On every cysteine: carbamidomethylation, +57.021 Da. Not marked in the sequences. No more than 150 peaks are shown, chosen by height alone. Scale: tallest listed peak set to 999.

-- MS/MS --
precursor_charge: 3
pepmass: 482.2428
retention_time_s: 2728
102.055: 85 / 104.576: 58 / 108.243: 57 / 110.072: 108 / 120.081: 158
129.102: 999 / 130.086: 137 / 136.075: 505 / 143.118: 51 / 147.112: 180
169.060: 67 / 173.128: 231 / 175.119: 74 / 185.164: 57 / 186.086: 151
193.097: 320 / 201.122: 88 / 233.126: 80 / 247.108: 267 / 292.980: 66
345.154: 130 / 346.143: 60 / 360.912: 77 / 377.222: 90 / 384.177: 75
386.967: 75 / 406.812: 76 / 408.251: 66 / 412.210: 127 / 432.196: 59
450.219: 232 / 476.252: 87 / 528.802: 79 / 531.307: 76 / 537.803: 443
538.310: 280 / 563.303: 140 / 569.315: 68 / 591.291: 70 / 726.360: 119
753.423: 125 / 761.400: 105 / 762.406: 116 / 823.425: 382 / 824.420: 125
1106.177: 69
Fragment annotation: immonium E 102.055; y1-H2O 129.102; y1-NH3 130.086; immonium Y 136.075; y1 147.112; b3-H2O 345.154; b3-NH3 346.143; y7++ 412.210; y4 450.219; y8++ 476.252; y5 563.303; y6 726.360; y7 823.425
Candidate: QYAMKPYISSEK (99%)
Mods: none; Share of listed intensity explained: 45%; Backbone bonds with an ion: 6 of 11; Source protein: YtzB (BATR1942_12740, A0ABM5M0D2); Residues: 22-33; Species: Bacillus atrophaeus; Residues whose order the peaks leave open: Q1-M4, S9-E11

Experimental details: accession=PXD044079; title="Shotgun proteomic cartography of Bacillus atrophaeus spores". organism=Bacillus atrophaeus ATCC 9372. Conditions of this sample: strain: ATCC 9372; material: spores; extract: SDS-PAGE single band, trypsin digest. The digest was prepared with trypsin. Which instrument? Q Exactive HF.